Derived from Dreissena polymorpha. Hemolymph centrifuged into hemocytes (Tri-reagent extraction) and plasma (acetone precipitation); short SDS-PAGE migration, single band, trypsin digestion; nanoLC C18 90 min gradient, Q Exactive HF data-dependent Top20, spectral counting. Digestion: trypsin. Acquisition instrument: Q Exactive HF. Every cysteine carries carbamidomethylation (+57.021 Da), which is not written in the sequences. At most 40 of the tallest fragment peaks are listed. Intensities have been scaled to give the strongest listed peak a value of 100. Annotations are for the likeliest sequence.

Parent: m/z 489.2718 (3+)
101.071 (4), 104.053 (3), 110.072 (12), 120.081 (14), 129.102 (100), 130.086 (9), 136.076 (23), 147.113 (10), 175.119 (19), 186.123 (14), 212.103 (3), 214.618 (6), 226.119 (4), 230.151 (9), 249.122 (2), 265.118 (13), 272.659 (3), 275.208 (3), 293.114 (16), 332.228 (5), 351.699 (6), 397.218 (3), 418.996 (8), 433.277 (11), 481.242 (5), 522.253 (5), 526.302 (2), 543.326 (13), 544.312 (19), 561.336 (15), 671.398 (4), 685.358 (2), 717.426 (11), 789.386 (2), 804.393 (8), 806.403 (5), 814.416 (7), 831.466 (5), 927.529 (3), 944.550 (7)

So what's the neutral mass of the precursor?
First m/z − 1.00728, then × 3: 1464.794 Da.

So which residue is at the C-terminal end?
Lysine (K)

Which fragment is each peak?
y1-H2O = 129.102, immonium Y = 136.076, y5-NH3 = 544.312, y5 = 561.336, y5-H2O = 543.326, y4 = 433.277, y7 = 717.426, y1 = 147.113, y1-NH3 = 130.086, b2 = 230.151, y9 = 944.550, y8 = 831.466, y3 = 332.228, b4 = 522.253, b7 = 806.403, immonium Q = 101.071, y9-NH3 = 927.529, y2 = 275.208, y5-NH3++ = 272.659

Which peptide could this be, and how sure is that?
TKYELNGVQTGKK
Confidence in the match: 99%

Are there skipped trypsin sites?
2, after K2 and K12.

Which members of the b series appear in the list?
b2, b4 and b7.

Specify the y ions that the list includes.
y1, y2, y3, y4, y5, y7, y8 and y9.

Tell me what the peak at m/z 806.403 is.
The signal at m/z 806.403 corresponds to b7, namely the first 7 residues (TKYELNG), charge 1+.